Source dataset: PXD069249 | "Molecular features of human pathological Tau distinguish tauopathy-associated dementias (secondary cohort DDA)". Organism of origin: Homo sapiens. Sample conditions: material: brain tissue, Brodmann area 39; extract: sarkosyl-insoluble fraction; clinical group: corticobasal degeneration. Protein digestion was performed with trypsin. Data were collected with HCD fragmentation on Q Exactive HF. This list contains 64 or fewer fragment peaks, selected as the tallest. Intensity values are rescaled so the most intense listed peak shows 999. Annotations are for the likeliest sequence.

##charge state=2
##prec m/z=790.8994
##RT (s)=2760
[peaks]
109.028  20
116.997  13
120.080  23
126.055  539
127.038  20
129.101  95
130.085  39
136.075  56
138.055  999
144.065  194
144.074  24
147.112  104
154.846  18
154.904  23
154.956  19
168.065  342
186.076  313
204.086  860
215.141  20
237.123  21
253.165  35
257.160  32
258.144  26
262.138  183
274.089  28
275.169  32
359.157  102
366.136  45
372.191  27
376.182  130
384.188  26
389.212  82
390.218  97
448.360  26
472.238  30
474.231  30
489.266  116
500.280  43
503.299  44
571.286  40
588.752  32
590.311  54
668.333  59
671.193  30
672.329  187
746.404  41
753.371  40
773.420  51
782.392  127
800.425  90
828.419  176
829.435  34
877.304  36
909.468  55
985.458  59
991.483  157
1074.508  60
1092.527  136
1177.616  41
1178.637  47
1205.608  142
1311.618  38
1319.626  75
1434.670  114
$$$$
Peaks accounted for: 147.112 [y1 +K], 262.138 [y2 +D], 376.182 [y3 +N], 489.266 [y4 +L], 590.311 [y5 +T], 753.371 [y6 +Y], 909.468 [y8 +GV], 1311.618 [y12], 500.280 [b4], 672.329 [b6 +GD], 828.419 [b8 +GV], 991.483 [b9 +Y], 1092.527 [b10 +T], 1205.608 [b11 +L], 1434.670 [b13 +ND], 129.101 [y1-H2O], 130.085 [y1-NH3], 359.157 [y3-NH3], 472.238 [y4-NH3], 253.165 [b2-NH3], 1074.508 [b10-H2O], 800.425 [a8], 1177.616 [a11], 782.392 [precursor-NH3++], 136.075 [imm Y]
ID: LRTEGDGVYTLNDK
Match probability: 0.99
Mods: none; Calculated monoisotopic mass: 1579.7842 Da; Precursor mass error: +0.0 ppm; Matched intensity: 35%; Bond coverage: 9 of 13; Observed mass: 1579.784 Da